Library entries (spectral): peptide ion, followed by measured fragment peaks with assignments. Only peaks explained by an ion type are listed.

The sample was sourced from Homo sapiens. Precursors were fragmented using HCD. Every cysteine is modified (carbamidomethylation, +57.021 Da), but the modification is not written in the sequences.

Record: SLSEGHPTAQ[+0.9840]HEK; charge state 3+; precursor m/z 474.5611
102.0555	5	Imm-E
110.0718	17	Imm-H
129.1026	72	y1-H2O
130.0862	5	y1-NH3
147.1131	13	y1
167.0932	5	internal-GH-CO
171.1131	3	internal-PT-CO
173.0943	4	internal-TA
173.1288	100	a2
183.1131	3	b2-H2O
195.0886	6	internal-GH
199.1085	2	internal-PT
201.0869	3	internal-AQ[+0.9840]
201.1236	22	b2
258.1474	4	y2-H2O
276.1557	8	y2
396.1884	4	y3-NH3
406.2005	6	y7²⁺
411.1622	16	internal-SEGH
413.2156	3	y3
466.2195	6	y8-NH3²⁺
503.2418	8	y9²⁺
602.2766	5	y11-H2O²⁺
611.2786	67	b6
714.3393	3	y6
811.3948	35	y7
Confidence: 99%

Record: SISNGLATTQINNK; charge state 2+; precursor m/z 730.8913
129.1024	4	y1-H2O
130.0866	3	y1-NH3
147.1126	3	y1
173.1285	100	a2
201.1238	44	b2
202.0820	11	internal-SN
230.1136	5	internal-TQ
259.1031	25	internal-SNG
261.1553	9	y2
288.1542	4	b3
372.1906	6	internal-ISNG
375.1987	45	y3
441.2094	19	b5-H2O
488.2831	27	y4
599.3196	7	y5-NH3
616.3424	7	y5
717.3920	36	y6
818.4365	65	y7
871.4749	9	y8-H2O
872.4449	6	y8-NH3
889.4775	98	y8
1059.5751	23	y10
1060.5826	23	y10 M+1
1243.6417	7	y12-NH3
1260.6589	17	y12
1261.6594	27	y12 M+1
Confidence: 99%

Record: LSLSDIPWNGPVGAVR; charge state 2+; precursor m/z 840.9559
155.0810	1	internal-GP
173.1281	5	a2
175.1185	3	y1
183.1121	3	b2-H2O
201.1226	9	b2
229.1184	1	internal-DI
256.1433	1	internal-PW-CO
270.1441	2	internal-SLS-H2O
274.1868	1	y2
284.1395	3	internal-PW
288.1549	2	internal-SLS
296.1960	7	b3-H2O
298.1392	4	internal-LSD-H2O
314.2056	2	b3
316.1492	9	internal-LSD
326.1712	1	internal-DIP
383.2269	3	b4-H2O
398.1811	2	internal-PWN
401.2387	4	b4
402.2428	5	y4
403.1811	7	internal-SLSD
429.2339	3	internal-LSDI
488.2717	4	a5
498.2536	16	b5-H2O
516.2662	16	b5
526.7853	8	y10²⁺
598.3659	4	y6
601.3535	3	a6
611.3366	4	b6-H2O
629.3508	3	b6
655.3867	11	y7
769.4296	7	y8
955.5087	5	y9
1035.5337	4	y10-NH3
1052.5607	100	y10
1165.6434	6	y11
1280.6790	4	y12
1367.7051	4	y13
Confidence: 99%